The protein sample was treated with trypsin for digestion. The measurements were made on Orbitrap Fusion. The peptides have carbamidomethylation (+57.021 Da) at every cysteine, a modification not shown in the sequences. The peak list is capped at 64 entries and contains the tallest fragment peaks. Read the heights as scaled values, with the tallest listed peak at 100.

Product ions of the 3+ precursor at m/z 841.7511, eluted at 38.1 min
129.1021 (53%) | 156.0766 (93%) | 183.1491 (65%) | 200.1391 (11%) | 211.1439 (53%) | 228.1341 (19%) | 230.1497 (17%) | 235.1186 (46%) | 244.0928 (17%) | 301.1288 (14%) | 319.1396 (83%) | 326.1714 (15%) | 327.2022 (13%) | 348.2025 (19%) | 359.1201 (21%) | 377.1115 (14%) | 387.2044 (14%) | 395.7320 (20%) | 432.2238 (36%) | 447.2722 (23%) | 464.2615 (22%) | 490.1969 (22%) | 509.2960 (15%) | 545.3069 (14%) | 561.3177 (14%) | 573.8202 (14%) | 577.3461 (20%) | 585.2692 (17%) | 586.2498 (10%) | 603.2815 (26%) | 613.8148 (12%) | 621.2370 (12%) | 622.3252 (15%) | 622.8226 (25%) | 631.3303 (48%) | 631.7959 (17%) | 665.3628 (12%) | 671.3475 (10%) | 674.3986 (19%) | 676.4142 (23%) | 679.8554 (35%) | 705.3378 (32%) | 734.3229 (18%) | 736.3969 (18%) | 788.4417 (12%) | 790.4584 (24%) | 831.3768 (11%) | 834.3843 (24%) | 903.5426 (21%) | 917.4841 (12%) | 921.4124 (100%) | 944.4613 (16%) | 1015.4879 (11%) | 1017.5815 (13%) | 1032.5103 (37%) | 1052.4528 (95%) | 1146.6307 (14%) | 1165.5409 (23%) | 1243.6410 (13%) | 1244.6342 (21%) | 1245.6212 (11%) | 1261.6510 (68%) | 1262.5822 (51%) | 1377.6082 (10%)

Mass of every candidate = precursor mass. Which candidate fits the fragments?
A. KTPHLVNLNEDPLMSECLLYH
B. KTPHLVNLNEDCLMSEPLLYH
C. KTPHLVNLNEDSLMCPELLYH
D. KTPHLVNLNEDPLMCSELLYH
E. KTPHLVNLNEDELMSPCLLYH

It is A, KTPHLVNLNEDPLMSECLLYH. Looking at matched b and y ions, we get 28 for A, 21 for B, 21 for C, 26 for D and 22 for E.

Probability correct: 99%
Marked peaks:
m/z 156.0766: y1
m/z 183.1491: internal PL-CO
m/z 200.1391: internal NL-CO
m/z 211.1439: internal PL
m/z 228.1341: internal NL
m/z 230.1497: b2
m/z 235.1186: internal PH
m/z 244.0928: internal NE
m/z 301.1288: y2-H2O
m/z 319.1396: y2
m/z 326.1714: internal DPL
m/z 327.2022: b3
m/z 348.2025: internal PHL
m/z 359.1201: internal NED
m/z 377.1115: internal SEC
m/z 387.2044: internal CLL
m/z 395.7320: b7++
m/z 432.2238: y3
m/z 447.2722: internal PHLV
m/z 464.2615: b4
m/z 490.1969: internal SECL
m/z 509.2960: b9++
m/z 545.3069: y4
m/z 561.3177: internal PHLVN
m/z 573.8202: b10++
m/z 577.3461: b5
m/z 622.3252: b11-H2O++
m/z 622.8226: b11-NH3++
m/z 631.3303: b11++
m/z 631.7959: y10++
m/z 671.3475: b12-NH3++
m/z 674.3986: internal PHLVNL
m/z 676.4142: b6
m/z 679.8554: b12++
m/z 705.3378: y5
m/z 736.3969: b13++
m/z 790.4584: b7
m/z 834.3843: y6
m/z 903.5426: b8
m/z 921.4124: y7
m/z 1017.5815: b9
m/z 1052.4528: y8
m/z 1146.6307: b10
m/z 1165.5409: y9
m/z 1243.6410: b11-H2O
m/z 1244.6342: b11-NH3
m/z 1261.6510: b11
m/z 1262.5822: y10
m/z 1377.6082: y11